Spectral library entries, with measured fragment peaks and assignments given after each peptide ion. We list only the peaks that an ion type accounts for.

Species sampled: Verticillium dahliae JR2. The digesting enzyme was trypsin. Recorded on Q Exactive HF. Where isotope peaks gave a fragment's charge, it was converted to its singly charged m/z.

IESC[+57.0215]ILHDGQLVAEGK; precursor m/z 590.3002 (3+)
129.103 : 73% "y1-H2O"
130.087 : 24% "y1-NH3"
147.113 : 30% "y1"
186.124 : 10% "y2-H2O"
204.135 : 63% "y2"
215.139 : 100% "a2"
243.134 : 50% "b2"
315.166 : 23% "y3-H2O"
333.176 : 16% "y3"
341.219 : 76% "int. QLV"
361.153 : 19% "int. SC[+57.0215]I"
398.239 : 19% "int. GQLV"
404.215 : 52% "y4"
503.280 : 21% "y5"
763.892 : 33% "y14²⁺"
783.382 : 69% "b14²⁺"
801.441 : 12% "y8"
916.469 : 27% "y9"
1053.537 : 52% "y10"
1166.616 : 41% "y11"
1637.786 : 25% "y15-H2O"
1655.807 : 52% "y15"
Match probability: 99%

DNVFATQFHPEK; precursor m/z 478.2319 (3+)
101.072 : 7% "immonium Q"
110.072 : 16% "immonium H"
120.081 : 100% "immonium F"
129.103 : 37% "y1-H2O"
130.087 : 16% "y1-NH3"
147.113 : 26% "y1"
187.108 : 11% "y3²⁺"
191.118 : 29% "int. FA-CO"
199.107 : 4% "int. PE-CO"
202.083 : 15% "a2"
212.068 : 18% "b2-H2O"
213.050 : 19% "b2-NH3"
219.113 : 17% "int. FA"
219.149 : 23% "int. VF-CO"
227.102 : 10% "int. PE"
230.077 : 92% "b2"
230.114 : 10% "int. TQ"
247.144 : 11% "int. VF"
276.158 : 6% "y2"
301.149 : 5% "a3"
312.119 : 4% "b3-NH3"
329.145 : 8% "b3"
373.209 : 55% "y3"
492.257 : 7% "y4-H2O"
510.266 : 8% "y4"
552.775 : 4% "y9²⁺"
657.332 : 17% "y5"
768.370 : 4% "y6-NH3"
785.391 : 14% "y6"
886.440 : 38% "y7"
957.477 : 27% "y8"
Match probability: 99%

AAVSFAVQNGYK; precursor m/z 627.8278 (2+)
115.087 : 26% "a2"
120.081 : 30% "immonium F"
129.102 : 6% "y1-H2O"
130.087 : 4% "y1-NH3"
136.076 : 4% "immonium Y"
143.081 : 56% "b2"
147.113 : 10% "y1"
159.112 : 9% "int. VS-CO"
169.095 : 3% "int. VS-H2O"
187.108 : 25% "int. VS"
191.117 : 9% "int. FA-CO"
207.112 : 25% "int. SF-CO"
219.112 : 5% "int. FA"
235.106 : 11% "int. SF"
240.132 : 4% "int. AVS-H2O"
242.150 : 29% "b3"
258.143 : 3% "int. AVS"
288.133 : 15% "int. SFA-H2O"
306.146 : 20% "int. SFA"
310.175 : 3% "y2"
311.171 : 19% "b4-H2O"
329.180 : 10% "b4"
335.135 : 3% "int. NGY"
342.180 : 3% "int. VQN"
367.196 : 14% "y3"
405.216 : 5% "int. AVSF"
458.241 : 4% "b5-H2O"
481.242 : 27% "y4"
592.268 : 15% "y5-NH3"
609.301 : 30% "y5"
708.367 : 49% "y6"
779.404 : 74% "y7"
926.477 : 37% "y8"
927.467 : 12% "b10-H2O"
996.478 : 3% "y9-NH3"
1013.505 : 100% "y9"
1112.574 : 8% "y10"
Match probability: 99%

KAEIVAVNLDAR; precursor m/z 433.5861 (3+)
143.118 : 14% "int. VA-CO"
158.092 : 6% "y1-NH3"
171.113 : 5% "int. VA"
175.119 : 26% "y1"
183.112 : 6% "b2-NH3"
187.071 : 3% "int. DA"
200.139 : 17% "b2"
214.118 : 6% "int. VN"
228.134 : 3% "int. NL"
229.128 : 7% "y2-NH3"
243.133 : 5% "int. EI"
246.156 : 100% "y2"
271.174 : 8% "b5²⁺"
314.173 : 4% "int. AEI"
329.180 : 5% "b3"
344.155 : 5% "y3-NH3"
361.182 : 33% "y3"
413.242 : 5% "b8²⁺"
414.268 : 6% "a4"
442.265 : 25% "b4"
474.268 : 18% "y4"
541.334 : 23% "b5"
571.279 : 16% "y5-NH3"
584.372 : 8% "a6"
588.310 : 61% "y5"
612.371 : 45% "b6"
670.349 : 7% "y6-NH3"
687.375 : 7% "y6"
711.436 : 6% "b7"
741.389 : 3% "y7-NH3"
758.414 : 7% "y7"
Match probability: 99%

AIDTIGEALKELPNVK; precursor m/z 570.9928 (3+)
129.103 : 11% "y1-H2O"
130.087 : 6% "y1-NH3"
147.113 : 11% "y1"
157.134 : 100% "a2"
185.129 : 20% "b2"
187.072 : 4% "int. GE"
187.145 : 7% "int. TI-CO"
189.086 : 5% "int. DT-CO"
197.128 : 1% "int. TI-H2O"
199.071 : 3% "int. DT-H2O"
201.122 : 2% "int. ID-CO"
212.104 : 6% "int. PN"
215.140 : 2% "int. TI"
217.082 : 9% "int. DT"
229.118 : 4% "int. ID"
242.188 : 1% "int. LK"
246.181 : 7% "y2"
258.109 : 6% "int. GEA"
300.156 : 10% "b3"
311.170 : 4% "int. PNV"
312.156 : 10% "int. IDT-H2O"
330.165 : 3% "int. IDT"
343.197 : 2% "y3-NH3"
360.223 : 2% "y3"
371.191 : 3% "int. IGEA"
383.193 : 3% "b4-H2O"
387.185 : 4% "int. DTIG"
440.250 : 2% "y4-NH3"
457.277 : 32% "y4"
506.312 : 2% "y9²⁺"
590.836 : 1% "y11-NH3²⁺"
655.891 : 11% "y12²⁺"
681.394 : 4% "y6-H2O"
699.406 : 8% "y6"
754.916 : 9% "y14-H2O²⁺"
827.499 : 13% "y7"
940.592 : 11% "y8"
1011.618 : 8% "y9"
1140.659 : 3% "y10"
1197.685 : 48% "y11"
1411.812 : 15% "y13"
1526.847 : 62% "y14"
Match probability: 99%